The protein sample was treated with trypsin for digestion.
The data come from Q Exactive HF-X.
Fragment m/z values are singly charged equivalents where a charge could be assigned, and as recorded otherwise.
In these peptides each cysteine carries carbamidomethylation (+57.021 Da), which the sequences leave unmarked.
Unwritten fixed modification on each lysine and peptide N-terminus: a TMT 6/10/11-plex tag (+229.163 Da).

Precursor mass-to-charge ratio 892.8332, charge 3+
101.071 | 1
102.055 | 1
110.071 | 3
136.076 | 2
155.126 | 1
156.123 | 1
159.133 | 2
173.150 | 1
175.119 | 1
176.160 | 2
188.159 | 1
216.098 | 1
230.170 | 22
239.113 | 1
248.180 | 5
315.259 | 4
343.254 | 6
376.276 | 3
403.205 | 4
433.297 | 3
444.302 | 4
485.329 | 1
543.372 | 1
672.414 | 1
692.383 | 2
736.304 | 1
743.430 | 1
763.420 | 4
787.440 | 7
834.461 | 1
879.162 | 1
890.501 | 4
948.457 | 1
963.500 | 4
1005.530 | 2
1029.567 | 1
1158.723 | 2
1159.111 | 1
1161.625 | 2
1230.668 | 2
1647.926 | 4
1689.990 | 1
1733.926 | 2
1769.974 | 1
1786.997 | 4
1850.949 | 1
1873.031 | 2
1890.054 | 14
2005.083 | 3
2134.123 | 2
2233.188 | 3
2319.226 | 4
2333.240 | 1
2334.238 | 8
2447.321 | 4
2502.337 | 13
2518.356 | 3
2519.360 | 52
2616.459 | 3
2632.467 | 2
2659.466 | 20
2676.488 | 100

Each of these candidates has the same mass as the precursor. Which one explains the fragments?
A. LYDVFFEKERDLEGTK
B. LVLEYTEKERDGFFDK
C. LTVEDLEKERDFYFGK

C fits best. The matched b and y ions number 3 for A, 3 for B and 19 for C.

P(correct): 99%
Peak labels: 2676.488 p, 230.170 cleaved tag, 1890.054 y11, 2334.238 y15, 787.440 b5, 343.254 b1, 1647.926 y9, 315.259 a1, 444.302 b2, 1786.997 b11, 890.501 y5, 376.276 y1, 2233.188 y14, 2005.083 y12, 433.297 y2, 1161.625 y7, 2134.123 y13, 1005.530 y6, 136.076 Y immonium, 1873.031 y11-NH3, 743.430 y4, 672.414 b4, 1029.567 b7, 543.372 b3, 102.055 E immonium, 1769.974 b11-NH3, 1159.111 y15-NH3^2